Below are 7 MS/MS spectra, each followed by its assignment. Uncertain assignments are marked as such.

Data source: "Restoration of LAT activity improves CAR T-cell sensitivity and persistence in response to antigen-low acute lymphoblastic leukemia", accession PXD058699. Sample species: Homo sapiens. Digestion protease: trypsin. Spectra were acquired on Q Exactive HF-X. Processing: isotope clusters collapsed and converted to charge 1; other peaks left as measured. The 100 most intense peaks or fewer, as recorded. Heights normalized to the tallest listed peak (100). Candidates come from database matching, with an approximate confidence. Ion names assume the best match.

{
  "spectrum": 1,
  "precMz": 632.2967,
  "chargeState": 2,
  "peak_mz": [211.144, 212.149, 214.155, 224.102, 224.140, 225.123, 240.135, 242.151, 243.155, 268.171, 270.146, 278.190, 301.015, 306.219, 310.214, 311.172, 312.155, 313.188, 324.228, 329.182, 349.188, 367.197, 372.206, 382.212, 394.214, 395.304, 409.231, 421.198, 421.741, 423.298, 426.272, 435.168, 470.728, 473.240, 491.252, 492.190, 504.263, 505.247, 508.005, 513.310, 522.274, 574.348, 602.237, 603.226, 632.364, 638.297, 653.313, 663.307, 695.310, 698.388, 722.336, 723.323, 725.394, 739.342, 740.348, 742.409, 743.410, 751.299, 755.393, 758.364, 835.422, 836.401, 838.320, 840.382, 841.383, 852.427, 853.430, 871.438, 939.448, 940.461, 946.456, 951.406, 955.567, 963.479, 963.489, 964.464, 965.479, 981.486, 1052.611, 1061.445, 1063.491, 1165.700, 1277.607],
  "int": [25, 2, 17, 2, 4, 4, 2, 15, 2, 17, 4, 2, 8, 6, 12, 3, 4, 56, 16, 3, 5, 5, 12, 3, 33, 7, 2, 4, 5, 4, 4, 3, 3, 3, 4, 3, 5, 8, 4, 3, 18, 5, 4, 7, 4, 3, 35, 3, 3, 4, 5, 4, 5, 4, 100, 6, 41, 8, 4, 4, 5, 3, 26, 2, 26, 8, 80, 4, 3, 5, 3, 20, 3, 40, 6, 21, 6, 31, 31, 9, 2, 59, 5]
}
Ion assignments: 268.171 = y2 | 435.168 = y3 | 492.190 = y4 | 838.320 = y7 | 951.406 = y8 | 313.188 = b3 | 426.272 = b4 | 394.214 = y4-H3PO4 | 522.274 = y5-H3PO4 | 602.237 = y5-H2O | 603.226 = y5-NH3 | 653.313 = y6-H3PO4 | 740.348 = y7-H3PO4 | 853.430 = y8-H3PO4 | 981.486 = y9-H3PO4 | 1061.445 = y9-H2O | 491.252 = y9-H3PO4(2+) | 214.155 = internal IQ-CO | 242.151 = internal IQ | 311.172 = internal QLS-H2O | 329.182 = internal QLS | 243.155 = internal IQ iso1
Interpretation: AIQLSMQGS[Phospho]SR[Label:13C(6)], 95%
Precursor neutral mass: 1262.579 Da

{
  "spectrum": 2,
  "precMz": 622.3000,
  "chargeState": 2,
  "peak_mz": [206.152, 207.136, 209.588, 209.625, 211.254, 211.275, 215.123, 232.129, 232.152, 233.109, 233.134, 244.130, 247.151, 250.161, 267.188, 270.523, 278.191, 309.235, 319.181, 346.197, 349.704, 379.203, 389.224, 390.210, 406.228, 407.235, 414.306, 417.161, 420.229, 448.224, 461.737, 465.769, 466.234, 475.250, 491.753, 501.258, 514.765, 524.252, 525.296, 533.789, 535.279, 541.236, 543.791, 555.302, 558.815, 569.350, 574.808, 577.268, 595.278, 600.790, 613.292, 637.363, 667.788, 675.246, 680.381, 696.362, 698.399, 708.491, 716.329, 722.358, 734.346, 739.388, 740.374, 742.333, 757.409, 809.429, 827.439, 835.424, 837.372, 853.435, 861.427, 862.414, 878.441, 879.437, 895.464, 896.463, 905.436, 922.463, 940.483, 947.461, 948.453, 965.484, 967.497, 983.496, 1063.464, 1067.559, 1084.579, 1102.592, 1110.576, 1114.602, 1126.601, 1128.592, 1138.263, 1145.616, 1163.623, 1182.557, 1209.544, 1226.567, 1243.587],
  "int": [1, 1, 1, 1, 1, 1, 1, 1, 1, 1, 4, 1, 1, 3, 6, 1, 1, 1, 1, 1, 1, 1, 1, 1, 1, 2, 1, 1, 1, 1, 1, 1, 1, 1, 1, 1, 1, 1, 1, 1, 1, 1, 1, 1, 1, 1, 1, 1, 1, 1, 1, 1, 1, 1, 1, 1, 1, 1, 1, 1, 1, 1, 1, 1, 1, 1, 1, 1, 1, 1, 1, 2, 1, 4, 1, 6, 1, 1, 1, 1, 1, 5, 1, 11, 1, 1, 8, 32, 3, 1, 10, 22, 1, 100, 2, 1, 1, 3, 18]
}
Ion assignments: 407.235 = y3 | 569.350 = y4 | 698.399 = y5 | 349.704 = y5(2+) | 827.439 = y6 | 250.161 = b2 | 417.161 = b3 | 675.246 = b5 | 837.372 = b6 | 1063.464 = b8 | 389.224 = y3-H2O | 390.210 = y3-NH3 | 680.381 = y5-H2O | 809.429 = y6-H2O | 896.463 = y7-H3PO4 | 232.152 = b2-H2O | 233.134 = b2-NH3 | 319.181 = b3-H3PO4 | 448.224 = b4-H3PO4 | 577.268 = b5-H3PO4 | 739.388 = b6-H3PO4 | 965.484 = b8-H3PO4 | 613.292 = parent-H2O(2+) | 1243.587 = parent
Interpretation: SR[Label:13C(6)]S[Phospho]EER[Label:13C(6)]PER[Label:13C(6)], 90%
Precursor neutral mass: 1242.585 Da

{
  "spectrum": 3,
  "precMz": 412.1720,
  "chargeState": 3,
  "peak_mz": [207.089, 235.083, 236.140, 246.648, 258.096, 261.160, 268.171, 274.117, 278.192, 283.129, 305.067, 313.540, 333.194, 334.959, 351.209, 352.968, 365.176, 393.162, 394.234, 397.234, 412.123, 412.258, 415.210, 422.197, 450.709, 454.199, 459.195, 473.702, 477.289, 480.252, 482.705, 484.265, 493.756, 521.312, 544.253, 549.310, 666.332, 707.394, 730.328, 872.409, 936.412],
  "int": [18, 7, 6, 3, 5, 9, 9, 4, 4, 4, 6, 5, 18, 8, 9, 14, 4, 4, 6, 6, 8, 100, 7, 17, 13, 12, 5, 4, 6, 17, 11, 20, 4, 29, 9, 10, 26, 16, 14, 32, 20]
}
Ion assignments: 268.171 = y2 | 415.210 = y3 | 544.253 = y4 | 730.328 = y5 | 351.209 = y3-CH4SO | 480.252 = y4-CH4SO | 666.332 = y5-CH4SO | 936.412 = y7-H3PO4
Interpretation: SLS[Phospho]HWEM[Oxidation]SR[Label:13C(6)], 50% / S[Phospho]LSHWEM[Oxidation]SR[Label:13C(6)], 25%
These differ only in where the modification sits.
Precursor neutral mass: 1233.494 Da

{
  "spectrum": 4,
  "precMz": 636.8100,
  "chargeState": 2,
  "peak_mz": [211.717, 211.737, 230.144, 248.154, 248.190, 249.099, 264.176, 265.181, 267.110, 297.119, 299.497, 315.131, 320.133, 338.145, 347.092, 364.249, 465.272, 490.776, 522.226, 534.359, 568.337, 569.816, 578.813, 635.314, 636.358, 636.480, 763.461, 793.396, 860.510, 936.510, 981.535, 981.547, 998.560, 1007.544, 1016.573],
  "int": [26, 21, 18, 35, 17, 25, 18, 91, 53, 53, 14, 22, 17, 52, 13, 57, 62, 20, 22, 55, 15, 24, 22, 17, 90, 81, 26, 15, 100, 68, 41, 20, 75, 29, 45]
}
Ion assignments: 265.181 = y2 | 364.249 = y3 | 534.359 = y5 | 763.461 = y7 | 860.510 = y8 | 248.154 = y2-NH3 | 465.272 = y9-H3PO4(2+) | 1016.573 = y10-H3PO4 | 315.131 = b4-H3PO4
Interpretation: TGSS[Phospho]PTQGIVNK[Label:2H(4)], 85%
Precursor neutral mass: 1271.605 Da

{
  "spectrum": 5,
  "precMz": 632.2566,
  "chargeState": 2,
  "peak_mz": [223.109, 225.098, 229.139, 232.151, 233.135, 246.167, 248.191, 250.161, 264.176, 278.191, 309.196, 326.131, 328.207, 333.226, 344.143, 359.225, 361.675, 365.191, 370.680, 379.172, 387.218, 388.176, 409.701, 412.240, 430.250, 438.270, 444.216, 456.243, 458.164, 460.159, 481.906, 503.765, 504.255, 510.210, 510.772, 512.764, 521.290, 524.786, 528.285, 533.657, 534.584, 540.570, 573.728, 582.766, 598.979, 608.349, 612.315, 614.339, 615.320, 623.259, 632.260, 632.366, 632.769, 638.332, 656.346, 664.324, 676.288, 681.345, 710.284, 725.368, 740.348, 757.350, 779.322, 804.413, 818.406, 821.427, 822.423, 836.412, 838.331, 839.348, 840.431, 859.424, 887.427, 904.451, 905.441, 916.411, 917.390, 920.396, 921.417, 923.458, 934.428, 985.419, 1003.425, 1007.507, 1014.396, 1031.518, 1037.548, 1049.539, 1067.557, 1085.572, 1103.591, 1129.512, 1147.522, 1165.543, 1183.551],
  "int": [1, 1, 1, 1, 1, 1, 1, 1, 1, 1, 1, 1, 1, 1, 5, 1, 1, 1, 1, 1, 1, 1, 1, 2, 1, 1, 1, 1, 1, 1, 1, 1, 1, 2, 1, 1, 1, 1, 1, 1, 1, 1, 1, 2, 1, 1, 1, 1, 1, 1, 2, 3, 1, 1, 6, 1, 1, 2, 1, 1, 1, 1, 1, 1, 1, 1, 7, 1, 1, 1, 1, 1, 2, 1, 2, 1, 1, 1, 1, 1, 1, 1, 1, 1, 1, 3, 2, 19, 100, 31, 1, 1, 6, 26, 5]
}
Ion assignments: 328.207 = y2 | 710.284 = y5 | 250.161 = b2 | 387.218 = b3 | 612.315 = y5-H3PO4 | 779.322 = y6-H3PO4 | 1003.425 = y8-H3PO4 | 232.151 = b2-H2O | 233.135 = b2-NH3 | 456.243 = b4-H3PO4 | 838.331 = b7-H3PO4 | 359.225 = a3 | 623.259 = parent-H2O(2+) | 632.260 = parent(2+)
Interpretation: R[Label:13C(6)]SHS[Phospho]S[Phospho]SQFR[Label:13C(6)], 35% / R[Label:13C(6)]SHS[Phospho]SS[Phospho]QFR[Label:13C(6)], 30%
These differ only in where the modification sits.
Precursor neutral mass: 1262.499 Da

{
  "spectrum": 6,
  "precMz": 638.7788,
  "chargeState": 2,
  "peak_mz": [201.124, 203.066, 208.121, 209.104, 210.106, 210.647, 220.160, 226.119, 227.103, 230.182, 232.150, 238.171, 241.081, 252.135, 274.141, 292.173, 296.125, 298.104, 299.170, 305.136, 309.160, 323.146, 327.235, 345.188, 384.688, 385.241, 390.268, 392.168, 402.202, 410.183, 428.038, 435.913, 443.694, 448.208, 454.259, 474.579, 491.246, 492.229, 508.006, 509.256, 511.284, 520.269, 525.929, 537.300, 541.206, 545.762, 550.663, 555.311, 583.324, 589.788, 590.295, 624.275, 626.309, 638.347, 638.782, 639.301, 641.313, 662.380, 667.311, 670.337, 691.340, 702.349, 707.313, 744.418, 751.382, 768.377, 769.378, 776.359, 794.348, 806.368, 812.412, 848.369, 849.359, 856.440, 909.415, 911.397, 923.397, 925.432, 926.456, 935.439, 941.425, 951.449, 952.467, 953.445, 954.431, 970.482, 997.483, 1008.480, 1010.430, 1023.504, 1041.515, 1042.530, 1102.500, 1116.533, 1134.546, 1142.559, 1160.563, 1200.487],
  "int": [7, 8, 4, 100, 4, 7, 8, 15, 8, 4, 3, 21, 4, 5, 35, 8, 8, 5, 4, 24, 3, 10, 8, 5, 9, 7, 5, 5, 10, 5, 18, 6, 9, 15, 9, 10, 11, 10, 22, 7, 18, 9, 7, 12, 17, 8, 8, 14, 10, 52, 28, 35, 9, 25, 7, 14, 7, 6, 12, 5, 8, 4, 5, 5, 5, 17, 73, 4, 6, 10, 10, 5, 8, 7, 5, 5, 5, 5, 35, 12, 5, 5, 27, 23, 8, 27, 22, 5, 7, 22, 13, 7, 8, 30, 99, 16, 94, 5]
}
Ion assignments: 238.171 = y2 | 385.241 = y3 | 954.431 = y8 | 209.104 = b2 | 323.146 = b3 | 410.183 = b4 | 509.256 = b5 | 624.275 = b6 | 220.160 = y2-H2O | 454.259 = y4-H3PO4 | 555.311 = y5-H3PO4 | 670.337 = y6-H3PO4 | 849.359 = y7-H2O | 856.440 = y8-H3PO4 | 970.482 = y9-H3PO4 | 1041.515 = y10-H3PO4 | 305.136 = b3-H2O | 392.168 = b4-H2O | 491.246 = b5-H2O | 492.229 = b5-NH3 | 707.313 = b7-H2O | 794.348 = b8-H3PO4 | 941.425 = b9-H3PO4 | 589.788 = parent-H3PO4(2+) | 638.782 = parent(2+) | 210.106 = b2 iso1 | 590.295 = parent-H3PO4(2+) iso1
Interpretation: HANSVDTS[Phospho]FSK[Label:2H(4)], 70% / HANSVDT[Phospho]SFSK[Label:2H(4)], 25%
These differ only in where the modification sits.
Precursor neutral mass: 1275.543 Da

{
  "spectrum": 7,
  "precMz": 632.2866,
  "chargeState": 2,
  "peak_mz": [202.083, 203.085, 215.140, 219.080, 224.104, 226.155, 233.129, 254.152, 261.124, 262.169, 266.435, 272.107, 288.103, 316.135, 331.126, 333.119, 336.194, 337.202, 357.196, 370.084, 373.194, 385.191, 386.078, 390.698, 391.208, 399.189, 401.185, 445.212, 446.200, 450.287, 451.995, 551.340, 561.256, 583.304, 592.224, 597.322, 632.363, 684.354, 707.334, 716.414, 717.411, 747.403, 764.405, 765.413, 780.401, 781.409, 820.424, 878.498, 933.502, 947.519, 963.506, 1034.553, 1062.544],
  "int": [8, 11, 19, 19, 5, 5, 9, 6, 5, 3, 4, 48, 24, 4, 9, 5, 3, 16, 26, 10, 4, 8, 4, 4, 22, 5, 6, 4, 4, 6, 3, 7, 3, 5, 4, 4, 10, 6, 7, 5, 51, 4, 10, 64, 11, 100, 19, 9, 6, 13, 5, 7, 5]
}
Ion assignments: 337.202 = y3 | 450.287 = y4 | 597.322 = y5 | 684.354 = y6 | 781.409 = y7 | 391.208 = y7(2+) | 203.085 = b2 | 370.084 = b3 | 262.169 = y2-H2O | 717.411 = y7-CH4SO | 963.506 = y9-H3PO4 | 1034.553 = y10-H3PO4 | 272.107 = b3-H3PO4 | 385.191 = b4-H3PO4 | 583.304 = parent-H3PO4(2+) | 445.212 = internal IPSM[Oxidation]
Interpretation: MAS[Phospho]IPSM[Oxidation]IGEK[Label:2H(4)], 70% / M[Oxidation]AS[Phospho]IPSMIGEK[Label:2H(4)], 30%
These differ only in where the modification sits.
Precursor neutral mass: 1262.559 Da